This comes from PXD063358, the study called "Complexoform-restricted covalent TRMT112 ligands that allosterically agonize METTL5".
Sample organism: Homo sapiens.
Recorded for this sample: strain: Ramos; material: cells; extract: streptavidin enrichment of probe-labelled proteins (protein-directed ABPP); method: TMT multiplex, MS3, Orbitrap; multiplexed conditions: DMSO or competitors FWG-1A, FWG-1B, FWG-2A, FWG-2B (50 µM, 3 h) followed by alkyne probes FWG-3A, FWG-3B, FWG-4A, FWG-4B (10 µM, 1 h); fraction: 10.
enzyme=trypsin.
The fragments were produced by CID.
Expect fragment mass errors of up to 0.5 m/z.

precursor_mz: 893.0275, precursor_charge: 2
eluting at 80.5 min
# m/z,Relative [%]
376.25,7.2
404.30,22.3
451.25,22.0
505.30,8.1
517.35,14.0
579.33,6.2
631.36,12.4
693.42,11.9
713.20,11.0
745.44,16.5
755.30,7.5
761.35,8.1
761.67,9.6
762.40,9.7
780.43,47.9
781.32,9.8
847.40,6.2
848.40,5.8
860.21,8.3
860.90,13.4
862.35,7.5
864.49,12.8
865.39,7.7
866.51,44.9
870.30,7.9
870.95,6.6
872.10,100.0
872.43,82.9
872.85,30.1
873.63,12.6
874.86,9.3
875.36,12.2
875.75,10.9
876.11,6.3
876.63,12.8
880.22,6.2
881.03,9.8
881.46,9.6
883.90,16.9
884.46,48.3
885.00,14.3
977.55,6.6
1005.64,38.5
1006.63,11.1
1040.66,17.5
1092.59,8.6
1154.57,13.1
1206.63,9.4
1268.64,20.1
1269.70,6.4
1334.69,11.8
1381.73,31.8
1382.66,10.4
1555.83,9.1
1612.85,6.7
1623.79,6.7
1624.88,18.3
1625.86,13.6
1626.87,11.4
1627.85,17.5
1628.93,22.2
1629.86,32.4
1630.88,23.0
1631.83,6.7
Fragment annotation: 451.25 is y1 +K[TMTpro]; 579.33 is y2 +Q; 693.42 is y3 +N; 780.43 is y4 +S; 1040.66 is y6 +FI; 1154.57 is y7 +N; 1268.64 is y8 +N; 1381.73 is y9 +L; 404.30 is b1 +[TMTpro]-V; 517.35 is b2 +L; 631.36 is b3 +N; 745.44 is b4 +N; 1005.64 is b6 +FI; 1092.59 is b7 +S; 1206.63 is b8 +N; 1334.69 is b9 +Q; 762.40 is y4-H2O; 376.25 is a1; 864.49 is a5; 977.55 is a6; 883.90 is precursor-H2O++; 781.32 is y4 M+1; 1006.63 is b6 M+1; 1269.70 is y8 M+1; 1382.66 is y9 M+1
Candidate: [TMTpro]-VLNNFISNQK[TMTpro] (prob. 0.99)
Mods: a TMTpro tag on the N-terminus and a TMTpro tag on K10 | Precursor mass error: -2.1 ppm | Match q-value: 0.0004 | Species: Homo sapiens | Neutral mass: 1784.040 Da | Order not shown by the fragments: F5-I6